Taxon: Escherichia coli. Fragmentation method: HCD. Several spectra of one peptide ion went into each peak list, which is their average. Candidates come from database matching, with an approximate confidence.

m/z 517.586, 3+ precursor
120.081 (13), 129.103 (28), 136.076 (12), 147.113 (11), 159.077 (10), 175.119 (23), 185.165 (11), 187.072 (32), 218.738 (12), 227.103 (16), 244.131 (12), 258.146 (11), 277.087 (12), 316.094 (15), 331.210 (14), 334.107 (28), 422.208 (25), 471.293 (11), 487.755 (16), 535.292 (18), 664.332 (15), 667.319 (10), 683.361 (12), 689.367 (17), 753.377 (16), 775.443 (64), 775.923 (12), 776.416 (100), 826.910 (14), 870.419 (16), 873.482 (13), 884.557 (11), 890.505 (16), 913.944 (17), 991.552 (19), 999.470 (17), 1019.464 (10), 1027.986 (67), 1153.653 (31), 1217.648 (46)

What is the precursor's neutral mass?
M = (m/z − 1.00728) × 3 = 1549.736 Da.

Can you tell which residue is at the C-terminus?
Lysine (K)

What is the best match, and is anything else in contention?
GEM(+15.99)PETLLEIM(+15.99)QK
Est. probability: 0.99
Runners-up: nothing close

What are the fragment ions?
- 129.103: y1-H2O
- 147.113: y1
- 159.077: a2
- 187.072: b2
- 258.146: y2-NH3
- 316.094: b3-H2O
- 334.107: b3
- 422.208: y3
- 471.293: y4-CH4SO
- 535.292: y4
- 664.332: y5
- 683.361: internal PETLLE
- 873.482: y7-NH3
- 890.505: y7
- 991.552: y8
- 1153.653: y10-CH4SO
- 1217.648: y10

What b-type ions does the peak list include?
b2 and b3.

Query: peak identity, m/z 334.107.
The signal at m/z 334.107 corresponds to b3, namely the first 3 residues (GEM), charge 1+.